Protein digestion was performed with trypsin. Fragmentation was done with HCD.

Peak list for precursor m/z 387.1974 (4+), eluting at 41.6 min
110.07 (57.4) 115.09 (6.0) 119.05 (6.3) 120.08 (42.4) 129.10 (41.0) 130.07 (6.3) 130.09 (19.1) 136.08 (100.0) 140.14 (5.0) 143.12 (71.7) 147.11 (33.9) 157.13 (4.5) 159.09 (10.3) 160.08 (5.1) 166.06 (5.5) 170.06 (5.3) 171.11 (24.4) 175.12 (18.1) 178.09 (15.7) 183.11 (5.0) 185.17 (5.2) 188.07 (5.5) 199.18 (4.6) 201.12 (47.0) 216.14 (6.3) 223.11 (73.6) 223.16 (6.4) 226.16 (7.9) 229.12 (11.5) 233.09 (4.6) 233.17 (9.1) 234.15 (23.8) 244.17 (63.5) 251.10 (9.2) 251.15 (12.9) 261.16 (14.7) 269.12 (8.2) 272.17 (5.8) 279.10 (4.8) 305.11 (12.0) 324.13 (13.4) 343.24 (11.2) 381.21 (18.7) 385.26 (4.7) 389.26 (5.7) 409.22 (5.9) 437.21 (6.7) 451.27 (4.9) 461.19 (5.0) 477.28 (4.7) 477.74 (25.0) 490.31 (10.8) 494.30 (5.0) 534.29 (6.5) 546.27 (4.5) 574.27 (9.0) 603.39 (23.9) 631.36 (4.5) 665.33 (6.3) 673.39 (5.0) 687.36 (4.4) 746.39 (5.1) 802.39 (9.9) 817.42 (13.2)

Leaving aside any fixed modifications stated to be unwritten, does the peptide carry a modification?
No modifications to list.

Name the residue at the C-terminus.
K = lysine.

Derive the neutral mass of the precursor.
That works out to 1544.760 Da: (m/z − 1.00728) × 4.

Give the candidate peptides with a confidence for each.
1. SYDLLHADHLFSK: 99%

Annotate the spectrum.
- 147.11: y_1+ +K
- 234.15: y_2+ +S
- 381.21: y_3+ +F
- 494.30: y_4+ +L
- 631.36: y_5+ +H
- 746.39: y_6+ +D
- 817.42: y_7+ +A
- 409.22: y_7++
- 477.74: y_8++ +H
- 534.29: y_9++ +L
- 251.10: b_2+ +SY
- 129.10: y_1-H2O+
- 130.09: y_1-NH3+
- 216.14: y_2-H2O+
- 233.09: b_2-H2O+
- 223.11: a_2+
- 201.12: DL-CO internal
- 223.16: LH-CO internal
- 229.12: DL internal
- 233.17: LF-CO internal
- 251.15: LH internal
- 261.16: LF internal
- 279.10: YD internal
- 324.13: HAD internal
- 437.21: LHAD internal
- 110.07: imm H
- 120.08: imm F
- 136.08: imm Y

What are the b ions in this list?
b2.